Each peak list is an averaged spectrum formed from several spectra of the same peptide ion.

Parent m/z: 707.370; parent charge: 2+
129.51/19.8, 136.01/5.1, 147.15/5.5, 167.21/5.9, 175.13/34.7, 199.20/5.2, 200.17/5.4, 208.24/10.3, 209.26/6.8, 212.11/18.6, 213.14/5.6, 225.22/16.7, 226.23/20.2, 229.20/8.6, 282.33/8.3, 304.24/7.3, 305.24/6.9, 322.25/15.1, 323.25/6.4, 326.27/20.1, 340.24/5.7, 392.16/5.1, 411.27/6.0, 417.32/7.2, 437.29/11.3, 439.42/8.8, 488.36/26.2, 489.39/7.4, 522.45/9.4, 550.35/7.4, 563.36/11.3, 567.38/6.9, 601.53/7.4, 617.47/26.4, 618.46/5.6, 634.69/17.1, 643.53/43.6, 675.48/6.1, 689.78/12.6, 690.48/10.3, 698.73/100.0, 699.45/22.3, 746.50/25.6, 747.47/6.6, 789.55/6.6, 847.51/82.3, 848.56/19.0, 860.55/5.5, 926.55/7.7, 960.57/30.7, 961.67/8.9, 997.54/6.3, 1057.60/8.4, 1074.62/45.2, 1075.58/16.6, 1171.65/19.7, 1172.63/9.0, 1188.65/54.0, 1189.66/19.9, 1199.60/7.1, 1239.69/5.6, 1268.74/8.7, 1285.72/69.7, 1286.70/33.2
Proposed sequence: KPNNLTEEALER
Estimated probability: 0.99
PTMs: none; Elemental formula: C59H100N18O22; Matched intensity: 74%; Order not fixed by the main ion series: none
What each peak is: 175.13 y1+, 208.24 b2-H2O+, 226.23 b2+, 304.24 y2+, 322.25 b3-H2O+, 340.24 b3+, 417.32 y3+, 437.29 b4-NH3+, 488.36 y4+, 489.39 y4+ M+1, 550.35 b5-NH3+, 567.38 b5+, 617.47 y5+, 618.46 y5+ M+1, 643.53 y11++, 698.73 precursor-H2O++, 746.50 y6+, 747.47 y6+ M+1, 847.51 y7+, 848.56 y7+ M+1, 926.55 b8+, 960.57 y8+, 961.67 y8+ M+1, 997.54 b9+, 1057.60 y9-NH3+, 1074.62 y9+, 1075.58 y9+ M+1, 1171.65 y10-NH3+, 1172.63 y10-NH3+ M+1, 1188.65 y10+, 1189.66 y10+ M+1, 1239.69 b11+, 1268.74 y11-NH3+, 1285.72 y11+, 1286.70 y11+ M+1

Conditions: Material from Zea mays was analysed. Fragmentation: HCD. Fragment tolerance: 0.5 m/z.